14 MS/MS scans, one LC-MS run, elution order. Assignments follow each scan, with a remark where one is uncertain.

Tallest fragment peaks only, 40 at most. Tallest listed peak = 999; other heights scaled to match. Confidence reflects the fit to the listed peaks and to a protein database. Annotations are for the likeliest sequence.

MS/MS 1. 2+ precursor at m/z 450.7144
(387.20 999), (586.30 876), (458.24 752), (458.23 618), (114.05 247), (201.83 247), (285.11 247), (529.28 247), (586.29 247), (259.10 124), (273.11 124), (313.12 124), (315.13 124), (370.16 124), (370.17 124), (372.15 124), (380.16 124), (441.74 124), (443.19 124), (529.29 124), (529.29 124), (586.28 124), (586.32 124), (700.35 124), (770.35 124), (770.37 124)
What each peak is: {"y(3)": 387.20, "y(4)": 458.23, "y(5)": 529.28, "y(6)": 586.29, "y(7)": 700.35, "b(3)": 315.13, "b(4)": 372.15, "b(5)": 443.19, "y(2)-NH3": 273.11, "y(3)-NH3": 370.17, "y(8)-NH3": 770.35, "int SNG": 259.10}
Best hit: (+42.01)-ASNGAAPDR - secure, 99%

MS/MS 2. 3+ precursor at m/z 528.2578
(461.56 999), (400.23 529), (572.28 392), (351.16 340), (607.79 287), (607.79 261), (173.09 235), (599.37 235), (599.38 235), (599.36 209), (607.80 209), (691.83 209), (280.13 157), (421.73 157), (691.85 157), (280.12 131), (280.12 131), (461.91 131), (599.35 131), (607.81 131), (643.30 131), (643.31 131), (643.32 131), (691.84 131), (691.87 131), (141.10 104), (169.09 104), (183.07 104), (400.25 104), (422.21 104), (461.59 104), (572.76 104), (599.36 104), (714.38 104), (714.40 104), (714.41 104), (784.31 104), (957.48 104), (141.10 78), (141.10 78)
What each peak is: {"y(3)": 400.23, "y(5)": 599.36, "y(6)": 714.40, "y(8)^2+": 421.73, "y(9)": 957.48, "y(11)^2+": 572.28, "y(12)^2+": 607.79, "y(13)^2+": 643.31, "y(14)^2+": 691.83, "y(14)^3+": 461.56, "b(2)-H2O": 183.07, "b(3)-H2O": 280.13, "b(4)-H2O": 351.16}
Best hit: EAPAAGEDGADAKPQR - secure, 99%

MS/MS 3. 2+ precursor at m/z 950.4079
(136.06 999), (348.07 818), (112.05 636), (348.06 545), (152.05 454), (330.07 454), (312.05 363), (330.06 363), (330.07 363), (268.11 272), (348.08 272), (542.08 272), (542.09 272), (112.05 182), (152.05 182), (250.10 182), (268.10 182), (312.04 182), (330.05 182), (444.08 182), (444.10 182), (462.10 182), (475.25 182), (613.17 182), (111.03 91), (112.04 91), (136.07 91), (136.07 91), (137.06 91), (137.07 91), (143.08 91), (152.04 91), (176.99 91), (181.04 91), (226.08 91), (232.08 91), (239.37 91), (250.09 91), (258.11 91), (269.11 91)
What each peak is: {"y(5)": 475.25}
Best hit: AAAAAEGEGEGS(+79.97)QTDGTAAR - outside chance, 35%; or AAAAAEGEGEGSQT(+79.97)DGTAAR - outside chance, 20%
The peaks do not settle the modification site.

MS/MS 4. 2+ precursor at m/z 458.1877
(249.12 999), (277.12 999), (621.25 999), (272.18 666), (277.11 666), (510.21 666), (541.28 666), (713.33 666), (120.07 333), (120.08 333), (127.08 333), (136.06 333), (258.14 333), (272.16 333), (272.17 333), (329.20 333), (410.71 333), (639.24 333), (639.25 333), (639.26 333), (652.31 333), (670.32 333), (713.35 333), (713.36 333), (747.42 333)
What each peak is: {"y(2)": 272.17, "y(4)": 510.21, "y(5)": 639.25, "b(2)": 277.12, "y(5)-H3PO4": 541.28, "y(6)-H3PO4": 670.32, "a(2)": 249.12, "imm(F)": 120.08}
Best hit: FEEGT(+79.97)PR - secure, 99%

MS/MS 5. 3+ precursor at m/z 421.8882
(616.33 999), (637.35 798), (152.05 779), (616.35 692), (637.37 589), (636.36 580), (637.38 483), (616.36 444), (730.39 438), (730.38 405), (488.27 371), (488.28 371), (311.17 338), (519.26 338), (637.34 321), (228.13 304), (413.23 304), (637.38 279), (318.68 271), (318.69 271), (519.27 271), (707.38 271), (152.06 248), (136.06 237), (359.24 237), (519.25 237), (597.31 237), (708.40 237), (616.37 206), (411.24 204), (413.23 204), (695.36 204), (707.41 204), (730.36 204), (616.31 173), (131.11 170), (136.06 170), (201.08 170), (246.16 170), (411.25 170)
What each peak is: {"y(3)": 411.25, "y(5)": 636.36, "y(5)^2+": 318.68, "y(6)": 707.38, "b(3)": 228.13}
Best hit: AGVEAEAPQVHR - probable, 90%

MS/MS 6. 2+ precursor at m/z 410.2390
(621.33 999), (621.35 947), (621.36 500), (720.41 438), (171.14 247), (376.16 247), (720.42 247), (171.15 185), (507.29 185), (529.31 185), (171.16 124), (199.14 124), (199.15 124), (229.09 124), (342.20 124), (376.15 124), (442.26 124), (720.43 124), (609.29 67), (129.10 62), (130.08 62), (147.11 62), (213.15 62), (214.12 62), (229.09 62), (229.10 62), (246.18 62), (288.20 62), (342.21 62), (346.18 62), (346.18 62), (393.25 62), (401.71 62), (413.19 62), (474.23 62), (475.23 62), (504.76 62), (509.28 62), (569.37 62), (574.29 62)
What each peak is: {"y(1)": 147.11, "y(2)": 246.18, "y(3)": 393.25, "y(4)": 507.29, "y(5)": 621.33, "y(6)": 720.41, "b(5)": 574.29, "y(1)-H2O": 129.10, "a(2)": 171.15, "int VNNF": 475.23}
Best hit: VVNNFVK - secure, 99%

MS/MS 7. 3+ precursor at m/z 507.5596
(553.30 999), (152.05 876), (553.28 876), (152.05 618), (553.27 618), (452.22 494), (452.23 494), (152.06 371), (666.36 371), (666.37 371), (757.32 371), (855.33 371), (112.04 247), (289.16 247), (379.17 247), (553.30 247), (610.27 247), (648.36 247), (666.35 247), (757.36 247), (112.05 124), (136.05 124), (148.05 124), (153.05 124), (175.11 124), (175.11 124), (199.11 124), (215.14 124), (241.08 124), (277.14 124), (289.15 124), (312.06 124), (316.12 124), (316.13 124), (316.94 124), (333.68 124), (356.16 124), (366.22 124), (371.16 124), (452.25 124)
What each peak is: {"y(2)": 289.16, "y(3)": 452.23, "y(4)": 553.27, "y(4)^2+": 277.14, "y(5)": 666.35, "y(5)^2+": 333.68, "y(5)-H2O": 648.36, "b(8)-H3PO4": 757.32}
Best hit: APAM(+15.99)AS(+79.97)TELTYNR - uncertain, 50%; or APAM(+15.99)AST(+79.97)ELTYNR - uncertain, 40%
The peaks do not settle the modification site.

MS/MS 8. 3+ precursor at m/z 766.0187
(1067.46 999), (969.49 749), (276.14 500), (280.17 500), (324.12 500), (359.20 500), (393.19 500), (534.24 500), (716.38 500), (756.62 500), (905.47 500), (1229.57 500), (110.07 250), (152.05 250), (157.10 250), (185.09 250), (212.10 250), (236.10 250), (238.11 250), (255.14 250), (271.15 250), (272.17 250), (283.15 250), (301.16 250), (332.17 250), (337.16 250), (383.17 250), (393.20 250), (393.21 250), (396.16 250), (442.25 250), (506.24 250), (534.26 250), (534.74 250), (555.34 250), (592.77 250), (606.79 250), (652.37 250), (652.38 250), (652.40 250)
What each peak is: {"y(2)": 272.17, "y(4)": 506.24, "y(6)": 716.38, "y(9)": 1067.46, "y(9)^2+": 534.24, "b(4)": 301.16, "b(14)": 1229.57, "y(2)-NH3": 255.14, "y(6)-CH4SO": 652.38, "y(7)-H3PO4^2+": 393.20, "y(9)-H3PO4": 969.49, "b(4)-H2O": 283.15, "int AFG": 276.14, "imm(H)": 110.07}
Best hit: GATAFGAAHDSATAPSS(+79.97)PLM(+15.99)SPR - probable, 85%

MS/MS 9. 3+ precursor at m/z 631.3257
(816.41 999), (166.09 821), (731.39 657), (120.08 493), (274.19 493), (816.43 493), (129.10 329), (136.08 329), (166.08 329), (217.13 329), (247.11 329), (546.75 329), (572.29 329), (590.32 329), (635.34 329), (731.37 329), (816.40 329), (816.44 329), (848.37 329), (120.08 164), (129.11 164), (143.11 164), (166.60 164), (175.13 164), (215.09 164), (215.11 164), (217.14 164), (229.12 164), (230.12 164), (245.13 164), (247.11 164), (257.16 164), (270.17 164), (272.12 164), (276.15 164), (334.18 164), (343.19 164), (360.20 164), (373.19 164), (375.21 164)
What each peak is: {"y(2)": 276.15, "y(5)": 590.32, "y(7)": 816.41, "b(2)": 247.11, "imm(F)": 120.08}
Best hit: VM(+15.99)AFGNVELVPEKGEEK - probable, 90%

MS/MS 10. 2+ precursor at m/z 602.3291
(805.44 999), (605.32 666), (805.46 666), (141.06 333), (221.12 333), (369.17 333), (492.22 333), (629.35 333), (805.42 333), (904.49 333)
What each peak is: {"y(4)": 492.22, "y(5)": 605.32, "y(7)": 805.42, "y(8)": 904.49}
Best hit: ADIVSLIDTEK - probable, 90%

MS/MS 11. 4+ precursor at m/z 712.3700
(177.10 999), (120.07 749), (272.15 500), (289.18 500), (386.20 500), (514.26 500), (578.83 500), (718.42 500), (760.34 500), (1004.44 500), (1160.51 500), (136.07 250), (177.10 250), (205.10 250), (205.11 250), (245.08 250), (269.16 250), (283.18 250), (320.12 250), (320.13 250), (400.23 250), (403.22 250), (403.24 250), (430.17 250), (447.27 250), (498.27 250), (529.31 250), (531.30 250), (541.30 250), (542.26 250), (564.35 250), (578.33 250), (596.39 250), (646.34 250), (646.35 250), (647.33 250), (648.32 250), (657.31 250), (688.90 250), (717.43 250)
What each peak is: {"y(3)": 289.18, "y(4)": 403.22, "y(7)": 760.34, "y(9)": 1004.44, "y(11)": 1160.51, "b(2)": 205.10, "b(3)": 320.12, "y(4)-NH3": 386.20, "y(5)-NH3": 514.26, "b(10)-NH3^2+": 498.27, "b(11)-H2O^2+": 541.30, "a(2)": 177.10}
Best hit: GFDPLGLSKPSEFVVIGVDENDQNAAK - uncertain, 60%

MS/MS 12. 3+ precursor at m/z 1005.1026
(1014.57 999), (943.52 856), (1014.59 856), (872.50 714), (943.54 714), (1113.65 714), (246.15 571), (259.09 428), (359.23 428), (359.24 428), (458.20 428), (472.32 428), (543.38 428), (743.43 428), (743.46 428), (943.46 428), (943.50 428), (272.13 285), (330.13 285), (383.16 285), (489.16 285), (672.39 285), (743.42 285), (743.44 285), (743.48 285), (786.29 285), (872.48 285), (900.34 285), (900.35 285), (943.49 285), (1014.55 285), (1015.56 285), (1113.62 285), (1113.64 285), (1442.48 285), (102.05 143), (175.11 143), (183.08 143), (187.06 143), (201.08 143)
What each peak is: {"y(2)": 246.15, "y(3)": 359.24, "y(4)": 472.32, "y(7)": 743.44, "y(8)": 872.48, "y(9)": 943.52, "y(10)": 1014.55, "y(11)": 1113.62, "b(4)": 458.20, "b(12)": 1442.48, "b(8)-H3PO4": 900.34, "int AAE": 272.13, "int AEE": 330.13}
Best hit: RGEDS(+79.97)EEDEEDAEEAEVAAEAEALLAR - probable, 90%

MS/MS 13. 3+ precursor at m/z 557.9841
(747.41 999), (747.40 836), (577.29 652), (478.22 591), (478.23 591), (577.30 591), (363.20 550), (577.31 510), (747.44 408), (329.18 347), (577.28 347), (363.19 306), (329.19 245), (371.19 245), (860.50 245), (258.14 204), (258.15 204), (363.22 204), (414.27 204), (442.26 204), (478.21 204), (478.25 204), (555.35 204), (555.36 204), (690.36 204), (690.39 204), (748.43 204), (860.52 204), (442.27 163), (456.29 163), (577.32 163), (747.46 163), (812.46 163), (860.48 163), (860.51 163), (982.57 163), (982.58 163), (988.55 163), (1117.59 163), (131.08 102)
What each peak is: {"y(3)": 363.20, "y(4)": 478.22, "y(5)": 577.29, "y(6)": 690.39, "y(7)": 747.40, "y(8)": 860.48, "y(9)": 988.55, "y(10)": 1117.59, "b(3)": 258.15, "b(4)": 329.18, "b(5)": 442.26, "b(6)": 555.35, "b(8)": 812.46, "b(10)": 982.57, "y(14)-H2O^2+": 748.43, "a(5)": 414.27, "int LEQ": 371.19}
Best hit: SAVAILEQLGLVDTSR - secure, 99%

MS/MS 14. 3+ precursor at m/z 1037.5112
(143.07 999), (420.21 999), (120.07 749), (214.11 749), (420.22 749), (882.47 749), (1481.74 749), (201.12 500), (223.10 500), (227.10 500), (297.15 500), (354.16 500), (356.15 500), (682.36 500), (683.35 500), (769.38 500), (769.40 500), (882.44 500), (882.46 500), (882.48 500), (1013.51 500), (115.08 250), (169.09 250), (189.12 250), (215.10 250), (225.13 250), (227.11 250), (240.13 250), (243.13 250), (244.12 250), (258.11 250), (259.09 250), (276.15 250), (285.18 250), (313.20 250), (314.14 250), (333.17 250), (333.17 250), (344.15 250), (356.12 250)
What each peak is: {"y(2)": 276.15, "y(3)": 333.17, "y(4)": 420.21, "y(7)": 769.38, "y(8)": 882.46, "y(9)": 1013.51, "y(13)": 1481.74, "int SPE": 314.14, "int DVE": 344.15, "int PEE": 356.15}
Best hit: AAAVTLDVEDLEEDASPEELMLSYVSGEK - probable, 90%

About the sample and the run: Organism of origin: Chlamydomonas reinhardtii. Proteolysis was carried out with trypsin. Which instrument? TripleTOF 5600.